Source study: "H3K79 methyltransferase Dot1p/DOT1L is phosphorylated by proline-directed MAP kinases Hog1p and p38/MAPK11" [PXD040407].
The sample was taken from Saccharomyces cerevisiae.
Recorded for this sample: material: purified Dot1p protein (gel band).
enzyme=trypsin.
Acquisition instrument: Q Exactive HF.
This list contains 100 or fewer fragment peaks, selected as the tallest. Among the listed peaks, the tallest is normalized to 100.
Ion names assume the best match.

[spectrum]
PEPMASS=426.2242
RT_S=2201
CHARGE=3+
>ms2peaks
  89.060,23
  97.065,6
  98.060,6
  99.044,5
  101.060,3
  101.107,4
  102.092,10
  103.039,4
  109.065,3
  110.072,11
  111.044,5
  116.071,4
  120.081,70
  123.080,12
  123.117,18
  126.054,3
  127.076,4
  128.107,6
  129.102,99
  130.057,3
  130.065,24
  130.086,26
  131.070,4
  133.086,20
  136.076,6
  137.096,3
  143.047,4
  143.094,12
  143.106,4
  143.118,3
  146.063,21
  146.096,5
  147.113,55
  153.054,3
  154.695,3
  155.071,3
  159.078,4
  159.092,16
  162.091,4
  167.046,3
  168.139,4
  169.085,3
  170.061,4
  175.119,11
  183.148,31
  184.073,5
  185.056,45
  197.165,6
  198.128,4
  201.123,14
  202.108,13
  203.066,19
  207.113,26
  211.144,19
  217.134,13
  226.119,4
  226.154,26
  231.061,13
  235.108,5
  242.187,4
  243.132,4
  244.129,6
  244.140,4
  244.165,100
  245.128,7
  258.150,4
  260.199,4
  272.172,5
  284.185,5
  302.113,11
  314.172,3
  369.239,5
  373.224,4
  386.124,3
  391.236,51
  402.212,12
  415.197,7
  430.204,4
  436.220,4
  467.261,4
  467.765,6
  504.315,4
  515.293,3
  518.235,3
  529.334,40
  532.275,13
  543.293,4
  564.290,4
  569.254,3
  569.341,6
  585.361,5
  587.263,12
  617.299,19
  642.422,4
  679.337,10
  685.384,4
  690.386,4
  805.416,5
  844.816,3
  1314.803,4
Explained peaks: 147.113: y1, 244.165: y2, 391.236: y3, 504.315: y4, 690.386: y5, 805.416: y6, 467.261: y7++, 231.061: b2, 587.263: b5, 129.102: y1-H2O, 130.086: y1-NH3, 226.154: y2-H2O, 373.224: y3-H2O, 515.293: y8-NH3++, 569.254: b5-H2O, 203.066: a2, 415.197: int(DWI), 430.204: int(KDW), 543.293: int(IKDW), 101.107: imm(K), 120.081: imm(F), 159.092: imm(W)
First choice: DDIKDWIFPK 99%
Modifications: none; Molecular formula: C61H89N13O17; Calculated mass: 1275.6499 Da; Explained intensity: 45%; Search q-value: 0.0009; Source protein: Phosphatidylinositol 4,5-bisphosphate 5-phosphatase INP51 (INP51, P40559); Protein positions: 543-552; Precursor neutral mass: 1275.651 Da